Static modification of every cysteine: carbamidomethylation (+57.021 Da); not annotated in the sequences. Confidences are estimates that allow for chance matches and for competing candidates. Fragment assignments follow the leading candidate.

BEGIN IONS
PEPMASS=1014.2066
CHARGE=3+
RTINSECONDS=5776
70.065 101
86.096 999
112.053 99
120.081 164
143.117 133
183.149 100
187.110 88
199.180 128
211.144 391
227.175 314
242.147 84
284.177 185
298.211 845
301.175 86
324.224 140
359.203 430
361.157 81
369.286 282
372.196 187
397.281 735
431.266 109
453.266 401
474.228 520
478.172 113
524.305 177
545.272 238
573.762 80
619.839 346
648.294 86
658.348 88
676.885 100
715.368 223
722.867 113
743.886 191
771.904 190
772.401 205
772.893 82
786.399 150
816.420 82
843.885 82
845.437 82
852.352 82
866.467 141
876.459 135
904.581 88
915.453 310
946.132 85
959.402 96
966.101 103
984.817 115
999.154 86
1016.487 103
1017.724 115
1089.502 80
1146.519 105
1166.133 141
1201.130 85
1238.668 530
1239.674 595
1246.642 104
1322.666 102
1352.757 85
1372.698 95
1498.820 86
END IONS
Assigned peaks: 359.20: y3 +PSR, 474.23: y4 +D, 545.27: y5 +A, 658.35: y6 +L, 715.37: y7 +G, 786.40: y8 +A, 915.45: y9 +E, 1238.67: y12 +PLL, 619.84: y12^2, 1498.82: y14 +FL, 1322.67: y25^2, 227.18: b2 +LI, 298.21: b3 +A, 397.28: b4 +V, 1372.70: b13, 199.18: a2, 369.29: a4, 183.15: int. LP-CO, 211.14: int. LP, 242.15: int. QL, 324.22: int. LPL, 431.27: int. LGFL, 453.27: int. PLLE, 478.17: int. PGCY, 524.31: int. PLLEA, 70.07: P immonium, 86.10: L/I immonium, 120.08: F immonium, 1239.67: y12 iso1
Match: LIAVPGCYPTATQLGFLPLLEAGLADPSR (0.90)
Modified residues: only the fixed ones; Molecular formula: C139H222N34O40S; Calculated mass: 3039.6103 Da; Bond coverage: 13 of 28; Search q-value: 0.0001; Measured neutral mass: 3039.598 Da

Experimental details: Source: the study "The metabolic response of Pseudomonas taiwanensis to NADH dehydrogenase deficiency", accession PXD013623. Species of origin: Pseudomonas taiwanensis. Conditions of this sample: strain: VLB120; material: cells. The proteins were cleaved with trypsin. Mass spectrometer: 6550 iFunnel Q-TOF LC/MS.